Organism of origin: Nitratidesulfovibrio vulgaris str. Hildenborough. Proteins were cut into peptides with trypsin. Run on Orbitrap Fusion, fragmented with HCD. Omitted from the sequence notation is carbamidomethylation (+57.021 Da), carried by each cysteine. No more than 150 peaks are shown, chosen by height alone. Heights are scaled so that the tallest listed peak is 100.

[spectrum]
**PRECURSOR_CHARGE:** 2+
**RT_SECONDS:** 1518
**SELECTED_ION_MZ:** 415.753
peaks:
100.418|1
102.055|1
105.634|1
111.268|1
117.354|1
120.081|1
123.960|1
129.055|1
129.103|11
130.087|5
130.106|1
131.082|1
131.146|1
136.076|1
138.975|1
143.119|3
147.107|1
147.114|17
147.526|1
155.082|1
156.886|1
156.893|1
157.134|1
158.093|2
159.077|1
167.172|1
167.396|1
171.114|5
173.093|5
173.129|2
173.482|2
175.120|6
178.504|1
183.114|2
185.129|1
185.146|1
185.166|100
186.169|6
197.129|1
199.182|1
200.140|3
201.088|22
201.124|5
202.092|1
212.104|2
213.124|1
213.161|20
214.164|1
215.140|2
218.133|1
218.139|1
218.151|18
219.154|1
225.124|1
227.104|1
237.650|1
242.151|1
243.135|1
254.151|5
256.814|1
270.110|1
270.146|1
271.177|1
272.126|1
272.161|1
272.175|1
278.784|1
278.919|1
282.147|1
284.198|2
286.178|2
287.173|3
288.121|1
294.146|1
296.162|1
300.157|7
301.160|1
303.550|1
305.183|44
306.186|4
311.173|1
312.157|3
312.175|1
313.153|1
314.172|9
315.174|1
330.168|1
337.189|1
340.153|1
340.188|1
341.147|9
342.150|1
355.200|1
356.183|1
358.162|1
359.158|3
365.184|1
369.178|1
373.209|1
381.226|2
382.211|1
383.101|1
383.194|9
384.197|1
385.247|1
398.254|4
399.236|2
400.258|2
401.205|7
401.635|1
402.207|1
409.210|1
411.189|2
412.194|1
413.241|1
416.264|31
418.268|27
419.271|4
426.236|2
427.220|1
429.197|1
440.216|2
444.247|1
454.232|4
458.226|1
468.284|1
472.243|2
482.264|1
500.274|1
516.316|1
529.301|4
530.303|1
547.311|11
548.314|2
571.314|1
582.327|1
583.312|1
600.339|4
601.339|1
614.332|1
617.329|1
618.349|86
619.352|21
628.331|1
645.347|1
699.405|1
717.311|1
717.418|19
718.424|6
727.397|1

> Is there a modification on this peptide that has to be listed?
No, nothing to report.

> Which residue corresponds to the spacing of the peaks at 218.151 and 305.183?
Delta = 87.032; match: serine (S) (residue mass 87.032).

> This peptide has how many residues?
Number of residues: 8.

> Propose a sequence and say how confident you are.
LVAEISAK [near certain]

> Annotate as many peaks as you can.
{"102.055": "immonium E", "129.103": "y1-H2O", "130.087": "y1-NH3", "130.106": "y1-H2O isotope", "131.082": "int(SA-CO)", "143.119": "int(VA-CO)", "147.114": "y1", "159.077": "int(SA)", "171.114": "int(VA)", "173.093": "int(AE-CO)", "185.166": "a2", "186.169": "a2 isotope", "200.140": "y2-H2O", "201.088": "int(AE)", "201.124": "y2-NH3", "202.092": "int(AE) isotope", "213.161": "b2", "214.164": "b2 isotope", "215.140": "int(EI-CO)", "218.151": "y2", "219.154": "y2 isotope", "225.124": "int(EI-H2O)", "243.135": "int(EI)", "254.151": "int(ISA-H2O)", "272.161": "int(ISA)", "282.147": "int(VAE-H2O)", "284.198": "b3", "287.173": "y3-H2O", "296.162": "int(AEI-H2O)", "300.157": "int(VAE)", "301.160": "int(VAE) isotope", "305.183": "y3", "306.186": "y3 isotope", "312.157": "int(EIS-H2O)", "314.172": "int(AEI)", "315.174": "int(AEI) isotope", "330.168": "int(EIS)", "385.247": "a4", "400.258": "y4-H2O", "401.205": "int(AEIS)", "402.207": "int(AEIS) isotope", "413.241": "b4", "418.268": "y4", "419.271": "y4 isotope", "529.301": "y5-H2O", "530.303": "y5-H2O isotope", "547.311": "y5", "548.314": "y5 isotope", "600.339": "y6-H2O", "601.339": "y6-H2O isotope", "618.349": "y6", "619.352": "y6 isotope", "699.405": "y7-H2O", "717.418": "y7", "718.424": "y7 isotope"}

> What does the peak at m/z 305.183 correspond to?
Peak m/z 305.183 -> y3: the last 3 residues (SAK), charge 1+.

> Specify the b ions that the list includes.
b2, b3 and b4.